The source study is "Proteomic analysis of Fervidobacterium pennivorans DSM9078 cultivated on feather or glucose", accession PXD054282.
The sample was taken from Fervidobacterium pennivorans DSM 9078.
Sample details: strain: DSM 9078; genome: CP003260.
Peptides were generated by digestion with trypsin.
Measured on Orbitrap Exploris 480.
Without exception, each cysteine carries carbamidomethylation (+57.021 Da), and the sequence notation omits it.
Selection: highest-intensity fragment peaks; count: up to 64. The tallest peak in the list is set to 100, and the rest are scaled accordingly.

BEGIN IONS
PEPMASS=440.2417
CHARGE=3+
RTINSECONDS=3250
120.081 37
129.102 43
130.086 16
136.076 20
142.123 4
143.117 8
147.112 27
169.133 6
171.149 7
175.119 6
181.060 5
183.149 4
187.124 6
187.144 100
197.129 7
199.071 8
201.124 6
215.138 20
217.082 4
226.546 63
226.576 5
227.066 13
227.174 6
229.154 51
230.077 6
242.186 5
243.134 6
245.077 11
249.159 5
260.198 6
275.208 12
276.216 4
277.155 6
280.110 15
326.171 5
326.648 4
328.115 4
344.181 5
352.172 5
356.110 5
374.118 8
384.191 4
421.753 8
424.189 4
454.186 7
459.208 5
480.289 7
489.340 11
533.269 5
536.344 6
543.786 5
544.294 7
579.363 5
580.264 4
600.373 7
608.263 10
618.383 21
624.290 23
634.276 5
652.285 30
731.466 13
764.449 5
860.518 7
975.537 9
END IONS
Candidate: TIEDEIETLKK (99%)
Modified residues: none
Theoretical neutral mass: 1317.7028 Da
Explained intensity: 41%
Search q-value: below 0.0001
Taxon: Fervidobacterium pennivorans
Peptide ends: one end was not made by the enzyme
Order not shown by the fragments: T1-I2, T8-L9
Peak annotations:
ion	m/z
y1-H2O	129.102
y1-NH3	130.086
y1	147.112
a2	187.144
b2-H2O	197.129
b2	215.138
y2	275.208
b3-H2O	326.171
b3	344.181
EDE-H2O internal	356.110
EDE internal	374.118
y7-H2O²⁺	421.753
b4	459.208
y4	489.340
y9-H2O²⁺	543.786
y5-H2O	600.373
y5	618.383
y6	731.466
y8	975.537